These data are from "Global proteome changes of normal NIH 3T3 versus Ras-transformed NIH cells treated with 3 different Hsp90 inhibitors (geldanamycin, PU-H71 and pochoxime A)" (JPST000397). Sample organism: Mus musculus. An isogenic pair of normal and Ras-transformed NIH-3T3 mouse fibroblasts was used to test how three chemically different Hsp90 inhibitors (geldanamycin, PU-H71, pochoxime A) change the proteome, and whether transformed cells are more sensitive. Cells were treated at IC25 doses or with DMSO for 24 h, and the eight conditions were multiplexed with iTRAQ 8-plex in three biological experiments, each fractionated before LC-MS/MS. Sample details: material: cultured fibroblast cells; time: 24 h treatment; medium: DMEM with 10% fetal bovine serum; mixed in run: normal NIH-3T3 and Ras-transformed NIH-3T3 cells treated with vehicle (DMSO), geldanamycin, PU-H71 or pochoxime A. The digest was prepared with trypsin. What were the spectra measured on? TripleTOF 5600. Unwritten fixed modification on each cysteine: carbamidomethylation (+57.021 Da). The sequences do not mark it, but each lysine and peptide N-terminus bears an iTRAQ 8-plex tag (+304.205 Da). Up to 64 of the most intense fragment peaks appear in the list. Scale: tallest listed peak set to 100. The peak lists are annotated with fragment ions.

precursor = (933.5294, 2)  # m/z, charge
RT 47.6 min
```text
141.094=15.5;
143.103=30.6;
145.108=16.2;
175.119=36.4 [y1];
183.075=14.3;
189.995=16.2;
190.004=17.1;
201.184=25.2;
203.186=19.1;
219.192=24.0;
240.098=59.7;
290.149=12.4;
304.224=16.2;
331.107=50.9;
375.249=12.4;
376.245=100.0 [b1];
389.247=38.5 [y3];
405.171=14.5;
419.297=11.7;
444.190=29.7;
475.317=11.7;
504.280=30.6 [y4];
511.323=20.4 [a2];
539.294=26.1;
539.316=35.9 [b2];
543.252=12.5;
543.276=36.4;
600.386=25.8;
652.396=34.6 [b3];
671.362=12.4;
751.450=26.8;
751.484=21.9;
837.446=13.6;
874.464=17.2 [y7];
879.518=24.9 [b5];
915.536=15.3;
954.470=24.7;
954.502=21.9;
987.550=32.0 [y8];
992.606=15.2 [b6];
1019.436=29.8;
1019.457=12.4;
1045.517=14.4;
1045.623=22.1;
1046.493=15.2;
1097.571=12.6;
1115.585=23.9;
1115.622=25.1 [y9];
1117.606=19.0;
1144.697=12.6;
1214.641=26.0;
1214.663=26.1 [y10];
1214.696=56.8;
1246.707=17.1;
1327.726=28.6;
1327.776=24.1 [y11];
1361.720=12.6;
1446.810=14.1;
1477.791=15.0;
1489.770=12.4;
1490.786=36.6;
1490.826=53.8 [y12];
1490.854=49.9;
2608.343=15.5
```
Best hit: AYIVQLQIEDLTR
Estimated probability: 99%
Mods: only the fixed ones
Calculated monoisotopic mass: 1865.0565 Da
Precursor error: -6.6 ppm
Share of listed intensity explained: 32%
Backbone bonds with an ion: 9 of 12
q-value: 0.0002
Protein: Splicing factor 1 (Sf1, Q64213)
Protein positions: 51-63
Protein's organism: Mus musculus
Neutral mass: 1865.044 Da